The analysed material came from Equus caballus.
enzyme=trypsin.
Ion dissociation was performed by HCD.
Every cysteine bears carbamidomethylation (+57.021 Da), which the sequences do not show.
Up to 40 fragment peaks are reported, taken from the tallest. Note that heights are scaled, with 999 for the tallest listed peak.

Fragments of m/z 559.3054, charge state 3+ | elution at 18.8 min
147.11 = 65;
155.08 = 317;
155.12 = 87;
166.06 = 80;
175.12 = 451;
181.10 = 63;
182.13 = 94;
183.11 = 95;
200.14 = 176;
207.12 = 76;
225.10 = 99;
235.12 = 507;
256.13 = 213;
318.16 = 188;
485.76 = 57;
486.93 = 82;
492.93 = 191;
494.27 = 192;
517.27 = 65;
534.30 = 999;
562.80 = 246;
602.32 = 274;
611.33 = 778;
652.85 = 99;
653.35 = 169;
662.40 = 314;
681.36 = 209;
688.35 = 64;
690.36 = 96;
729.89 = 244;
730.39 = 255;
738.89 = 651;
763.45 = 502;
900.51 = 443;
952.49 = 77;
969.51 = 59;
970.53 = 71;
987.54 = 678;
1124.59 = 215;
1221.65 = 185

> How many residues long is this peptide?
It has 15 residues.

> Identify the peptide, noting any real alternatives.
KAPGTPHSHTKPYVR [99%]

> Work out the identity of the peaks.
534.30,y4
611.33,y10^2
987.54,y8
738.89,y13^2
235.12,internal-PH
763.45,y6
175.12,y1
900.51,y7
155.08,internal-PG
662.40,y5
602.32,y10-H2O^2
730.39,y13-H2O^2 13C
562.80,y9^2
729.89,y13-H2O^2
1124.59,y9
256.13,internal-PGT
681.36,y12-H2O^2
494.27,y8^2
492.93,y13^3
1221.65,y10
200.14,b2
653.35,y11-NH3^2
225.10,internal-HS
652.85,y11-H2O^2
690.36,y12^2
183.11,b2-NH3
182.13,b2-H2O
207.12,internal-PH-CO
517.27,y4-NH3
688.35,internal-PHSHTK
485.76,y8-NH3^2